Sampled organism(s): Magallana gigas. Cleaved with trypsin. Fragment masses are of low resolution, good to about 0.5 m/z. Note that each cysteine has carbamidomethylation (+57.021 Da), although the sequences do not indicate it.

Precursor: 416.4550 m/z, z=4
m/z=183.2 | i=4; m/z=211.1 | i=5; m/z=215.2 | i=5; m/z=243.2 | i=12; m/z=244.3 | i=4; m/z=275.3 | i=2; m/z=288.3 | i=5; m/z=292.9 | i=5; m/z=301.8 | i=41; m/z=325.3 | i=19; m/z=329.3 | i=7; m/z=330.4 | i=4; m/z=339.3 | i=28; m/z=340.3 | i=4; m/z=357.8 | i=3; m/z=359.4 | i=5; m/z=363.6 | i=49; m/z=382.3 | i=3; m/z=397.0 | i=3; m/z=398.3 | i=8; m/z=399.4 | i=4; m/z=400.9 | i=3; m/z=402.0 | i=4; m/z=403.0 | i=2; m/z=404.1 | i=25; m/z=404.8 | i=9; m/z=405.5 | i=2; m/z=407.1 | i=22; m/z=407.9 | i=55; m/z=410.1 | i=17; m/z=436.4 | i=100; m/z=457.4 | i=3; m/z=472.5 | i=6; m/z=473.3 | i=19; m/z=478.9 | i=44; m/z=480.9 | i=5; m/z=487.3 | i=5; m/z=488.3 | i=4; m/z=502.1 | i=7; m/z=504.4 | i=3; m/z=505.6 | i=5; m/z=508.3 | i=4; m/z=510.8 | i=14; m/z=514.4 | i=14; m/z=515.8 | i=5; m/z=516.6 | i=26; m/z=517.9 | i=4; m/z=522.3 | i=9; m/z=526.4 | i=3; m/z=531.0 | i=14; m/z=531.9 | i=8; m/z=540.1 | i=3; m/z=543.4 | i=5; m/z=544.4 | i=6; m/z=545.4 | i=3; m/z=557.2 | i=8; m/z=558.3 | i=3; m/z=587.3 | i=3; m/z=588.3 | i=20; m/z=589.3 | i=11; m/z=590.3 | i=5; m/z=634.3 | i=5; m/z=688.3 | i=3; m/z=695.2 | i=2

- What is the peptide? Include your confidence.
  * EVQAFQDKDPDDKK (99%)

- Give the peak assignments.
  {"275.3": "y2", "301.8": "y5++", "339.3": "b3-H2O", "363.6": "y9+++", "410.1": "b7++ or b4-H2O", "436.4": "y11+++", "478.9": "y12+++", "522.3": "b9-H2O++", "557.2": "b5-H2O"}

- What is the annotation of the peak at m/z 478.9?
  The peak at m/z 478.9 is assigned to y12+++, which represents the last 12 residues (QAFQDKDPDDKK), charge 3+.

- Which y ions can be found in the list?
  y2, y5, y9, y11 and y12.